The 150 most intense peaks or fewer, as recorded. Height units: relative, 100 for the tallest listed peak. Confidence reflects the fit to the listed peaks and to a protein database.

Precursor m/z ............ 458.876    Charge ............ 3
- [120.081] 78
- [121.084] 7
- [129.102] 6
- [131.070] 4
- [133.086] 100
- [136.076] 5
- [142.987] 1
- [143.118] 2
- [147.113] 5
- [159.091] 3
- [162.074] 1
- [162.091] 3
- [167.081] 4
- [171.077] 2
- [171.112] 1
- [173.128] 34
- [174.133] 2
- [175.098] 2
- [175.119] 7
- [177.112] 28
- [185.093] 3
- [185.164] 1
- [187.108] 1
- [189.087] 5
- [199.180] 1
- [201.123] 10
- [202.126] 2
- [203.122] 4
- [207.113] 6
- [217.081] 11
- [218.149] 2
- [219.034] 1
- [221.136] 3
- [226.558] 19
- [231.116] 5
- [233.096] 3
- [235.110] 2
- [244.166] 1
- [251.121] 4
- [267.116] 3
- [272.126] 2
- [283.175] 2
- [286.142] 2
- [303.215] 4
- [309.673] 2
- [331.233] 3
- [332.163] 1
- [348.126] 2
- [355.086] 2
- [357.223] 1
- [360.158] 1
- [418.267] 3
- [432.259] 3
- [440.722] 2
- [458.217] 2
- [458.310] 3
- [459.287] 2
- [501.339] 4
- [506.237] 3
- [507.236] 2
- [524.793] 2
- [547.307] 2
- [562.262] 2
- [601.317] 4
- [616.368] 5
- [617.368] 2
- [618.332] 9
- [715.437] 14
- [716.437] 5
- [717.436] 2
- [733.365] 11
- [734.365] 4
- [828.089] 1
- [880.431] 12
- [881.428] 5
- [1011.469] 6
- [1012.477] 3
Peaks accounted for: y1 = 175.12; y2 = 303.22; y3 = 432.26; y4 = 618.33; y4^2 = 309.67; y5 = 733.37; y6 = 880.43; y6^2 = 440.72; y7 = 1011.47; y7^2 = 506.24; b2 = 235.11; y4-NH3 = 601.32; a2 = 207.11; internal SEM = 348.13; imm. F = 120.08; imm. W = 159.09; imm. F iso1 = 121.08; y5 iso1 = 734.37; y6 iso1 = 881.43; y7 iso1 = 1012.48
Ranking:
- FSEMFDWEKR (99%)
Formula: C63H87N15O18S; Explained intensity: 33%; Cleavages seen: 8 of 9; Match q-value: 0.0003; Protein match: ABC transporter substrate-binding protein (CBS1_02645, A0ABX5QQT9); Position in protein: 510-519; Species: Fervidobacterium changbaicum

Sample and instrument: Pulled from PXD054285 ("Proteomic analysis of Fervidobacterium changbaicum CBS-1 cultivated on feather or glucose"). Organism: Fervidobacterium changbaicum. Conditions of this sample: strain: CBS-1; genome: CP026721. For digestion, trypsin was used. Source instrument: Orbitrap Exploris 480.